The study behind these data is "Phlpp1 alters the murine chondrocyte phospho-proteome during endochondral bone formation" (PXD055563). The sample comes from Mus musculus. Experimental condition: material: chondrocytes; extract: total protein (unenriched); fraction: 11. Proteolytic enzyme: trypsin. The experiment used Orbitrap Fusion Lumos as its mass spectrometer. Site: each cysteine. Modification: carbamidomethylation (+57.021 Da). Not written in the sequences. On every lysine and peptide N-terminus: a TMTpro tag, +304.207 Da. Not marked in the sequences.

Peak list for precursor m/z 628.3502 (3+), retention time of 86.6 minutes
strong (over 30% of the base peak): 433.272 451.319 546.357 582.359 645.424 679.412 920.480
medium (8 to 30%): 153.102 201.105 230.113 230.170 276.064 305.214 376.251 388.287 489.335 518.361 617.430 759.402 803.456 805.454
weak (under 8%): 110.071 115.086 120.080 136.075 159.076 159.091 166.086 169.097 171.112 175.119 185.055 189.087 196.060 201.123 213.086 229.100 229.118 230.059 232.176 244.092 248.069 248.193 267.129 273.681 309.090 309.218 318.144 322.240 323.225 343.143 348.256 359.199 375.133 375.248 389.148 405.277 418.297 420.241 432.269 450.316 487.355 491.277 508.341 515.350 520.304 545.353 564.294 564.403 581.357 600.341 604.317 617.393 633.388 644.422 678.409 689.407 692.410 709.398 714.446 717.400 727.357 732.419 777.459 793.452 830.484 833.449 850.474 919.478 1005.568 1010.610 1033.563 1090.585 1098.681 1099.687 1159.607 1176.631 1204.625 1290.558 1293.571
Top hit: QLVCDLGNPMK (very high, 99%)
Modifications: only the fixed ones | Elemental formula: C69[13C]14H141N17[15N]4O23S2 | Theoretical neutral mass: 1882.0302 Da | Explained intensity: 70% | Cleavages seen: 10 of 10 | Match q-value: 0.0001 | Source protein: Integrin alpha-5 (Itga5, P11688) | Taxon: Mus musculus | Neutral mass: 1882.029 Da | Order not shown by the fragments: none
Fragment matches: 451.319 is y1, 582.359 is y2, 679.412 is y3, 793.452 is y4, 850.474 is y5, 433.272 is b1, 546.357 is b2, 645.424 is b3, 805.454 is b4, 920.480 is b5, 1033.563 is b6, 1090.585 is b7, 1204.625 is b8, 833.449 is y5-NH3, 405.277 is a1, 518.361 is a2, 617.430 is a3, 777.459 is a4, 1005.568 is a6, 1176.631 is a8, 171.112 is internal LG, 201.105 is internal PM-CO, 201.123 is internal DL-CO, 229.100 is internal PM, 229.118 is internal DL, 248.069 is internal CD-CO, 276.064 is internal CD, 343.143 is internal NPM, 375.133 is internal VCD, 389.148 is internal CDL, 305.214 is cleaved tag